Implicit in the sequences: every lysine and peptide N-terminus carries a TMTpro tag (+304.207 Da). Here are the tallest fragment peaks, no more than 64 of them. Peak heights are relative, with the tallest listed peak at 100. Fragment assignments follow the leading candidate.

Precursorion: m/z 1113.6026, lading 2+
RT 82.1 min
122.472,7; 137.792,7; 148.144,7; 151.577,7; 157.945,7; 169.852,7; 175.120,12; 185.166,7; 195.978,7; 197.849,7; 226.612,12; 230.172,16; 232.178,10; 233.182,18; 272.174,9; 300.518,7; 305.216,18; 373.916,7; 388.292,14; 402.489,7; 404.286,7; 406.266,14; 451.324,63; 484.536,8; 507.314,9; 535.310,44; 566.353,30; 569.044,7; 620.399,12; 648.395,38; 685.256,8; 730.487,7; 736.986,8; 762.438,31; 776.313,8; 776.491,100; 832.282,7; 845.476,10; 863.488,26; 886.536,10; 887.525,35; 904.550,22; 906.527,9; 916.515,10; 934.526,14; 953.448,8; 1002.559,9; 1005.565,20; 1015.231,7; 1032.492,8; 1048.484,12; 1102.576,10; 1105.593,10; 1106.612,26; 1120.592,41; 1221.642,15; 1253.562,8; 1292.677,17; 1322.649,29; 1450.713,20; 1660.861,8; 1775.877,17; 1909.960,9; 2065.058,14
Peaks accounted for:
451.324  y1
566.353  y2
776.491  y4
904.550  y5
1106.612  y7
1221.642  y8
1292.677  y9
406.266  b1
535.310  b2
648.395  b3
762.438  b4
863.488  b5
934.526  b6
1005.565  b7
1120.592  b8
1322.649  b10
1450.713  b11
1660.861  b13
1775.877  b14
886.536  y5-18
887.525  y5-17
1002.559  y6-17
845.476  b5-18
916.515  b6-18
1102.576  b8-18
507.314  a2
620.399  a3
906.527  a6
305.216  tag ion
Sequence: TELNTAADSDQPLDK
Estimated confidence: 0.99
Runners-up: -
Elemental formula: C82[13C]14H158N20[15N]4O35 | Calculated monoisotopic mass: 2225.1673 Da | Backbone bonds with an ion: 12 of 14 | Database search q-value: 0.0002 | From protein: PAX3- and PAX7-binding protein 1 (Paxbp1, P58501) | Protein positions: 152-166 | Precursor neutral mass: 2225.191 Da

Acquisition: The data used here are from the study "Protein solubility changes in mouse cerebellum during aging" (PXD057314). Material from Mus musculus was analysed. Sample details: run type: fraction series; material: cerebellum; fraction: 42. Proteolysis was carried out with trypsin. The measurements used Orbitrap Exploris 480 as the mass spectrometer and HCD for fragmentation.